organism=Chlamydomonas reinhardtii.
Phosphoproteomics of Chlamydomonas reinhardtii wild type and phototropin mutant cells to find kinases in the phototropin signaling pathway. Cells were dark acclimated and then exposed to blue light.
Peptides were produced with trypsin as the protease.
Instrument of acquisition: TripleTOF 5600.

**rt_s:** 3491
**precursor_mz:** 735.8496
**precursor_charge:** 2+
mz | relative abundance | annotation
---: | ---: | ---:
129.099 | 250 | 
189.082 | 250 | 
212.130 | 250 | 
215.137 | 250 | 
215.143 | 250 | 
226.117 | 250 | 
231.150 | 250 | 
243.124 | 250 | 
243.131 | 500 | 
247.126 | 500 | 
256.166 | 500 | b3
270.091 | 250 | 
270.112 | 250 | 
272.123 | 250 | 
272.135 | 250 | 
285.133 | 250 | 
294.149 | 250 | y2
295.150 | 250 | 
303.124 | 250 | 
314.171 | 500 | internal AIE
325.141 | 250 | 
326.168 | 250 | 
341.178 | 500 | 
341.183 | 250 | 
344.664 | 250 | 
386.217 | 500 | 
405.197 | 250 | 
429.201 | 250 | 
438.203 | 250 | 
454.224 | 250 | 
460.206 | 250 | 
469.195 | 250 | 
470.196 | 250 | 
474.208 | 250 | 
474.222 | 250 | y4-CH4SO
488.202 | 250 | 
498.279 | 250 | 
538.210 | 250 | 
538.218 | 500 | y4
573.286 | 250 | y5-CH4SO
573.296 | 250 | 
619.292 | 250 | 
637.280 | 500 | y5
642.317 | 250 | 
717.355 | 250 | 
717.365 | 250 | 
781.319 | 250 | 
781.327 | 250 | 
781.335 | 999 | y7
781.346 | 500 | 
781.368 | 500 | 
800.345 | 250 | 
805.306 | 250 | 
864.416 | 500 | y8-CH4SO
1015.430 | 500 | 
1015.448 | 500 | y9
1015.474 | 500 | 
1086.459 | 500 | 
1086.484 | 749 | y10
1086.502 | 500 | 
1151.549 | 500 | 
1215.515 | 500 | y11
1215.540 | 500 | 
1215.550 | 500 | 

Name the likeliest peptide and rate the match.
AAIEASFGSVDEM(ox)K
Confidence in the match: near certain

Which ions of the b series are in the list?
b3.

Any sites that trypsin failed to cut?
Count: 0.